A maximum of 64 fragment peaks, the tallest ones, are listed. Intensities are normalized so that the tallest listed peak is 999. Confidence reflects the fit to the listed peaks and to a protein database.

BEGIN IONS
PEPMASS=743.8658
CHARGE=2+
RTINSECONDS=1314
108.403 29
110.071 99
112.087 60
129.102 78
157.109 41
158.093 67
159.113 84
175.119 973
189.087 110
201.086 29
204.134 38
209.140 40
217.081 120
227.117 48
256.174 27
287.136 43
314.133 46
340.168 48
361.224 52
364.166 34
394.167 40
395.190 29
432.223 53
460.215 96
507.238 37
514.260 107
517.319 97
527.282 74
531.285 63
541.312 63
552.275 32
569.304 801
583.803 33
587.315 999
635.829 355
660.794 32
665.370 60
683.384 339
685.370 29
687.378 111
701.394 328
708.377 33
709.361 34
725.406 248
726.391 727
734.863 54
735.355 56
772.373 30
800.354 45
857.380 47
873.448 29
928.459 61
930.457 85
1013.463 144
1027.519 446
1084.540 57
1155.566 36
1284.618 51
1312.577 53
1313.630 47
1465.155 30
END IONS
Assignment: SESRPGGEGVGVAER
Confidence: secure
Modifications: none
Elemental formula: C59H99N21O24
Theoretical neutral mass: 1485.7172 Da
Matched intensity: 39%
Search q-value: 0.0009
Observed mass: 1485.717 Da
Termini: one end was not made by the enzyme
Interpreted peaks:
- immonium R-NH3, 112.09
- y1-H2O+, 157.11
- y1-NH3+, 158.09
- y1+, 175.12
- a2+, 189.09
- b2+, 217.08
- y2-NH3+, 287.14
- a4+, 432.22
- b4+, 460.22
- b11++, 507.24
- y11++, 514.26
- y5+, 531.29
- y12-NH3++, 583.80
- y13++, 635.83
- y7+, 687.38
- parent-H2O++, 734.86
- parent-NH3++, 735.36
- b8+, 800.35
- b9+, 857.38
- y9+, 873.45
- y10+, 930.46
- b11+, 1013.46
- y11+, 1027.52

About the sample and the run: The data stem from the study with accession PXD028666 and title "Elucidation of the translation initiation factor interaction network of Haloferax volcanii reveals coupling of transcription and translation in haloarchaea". The sample originates from Haloferax volcanii. Sample conditions: material: cytoplasmic extract, nickel affinity eluate; extract: His6-tag co-affinity isolation, tryptic digest. Digestion: trypsin. Instrument: LTQ Orbitrap Velos; fragmentation: HCD.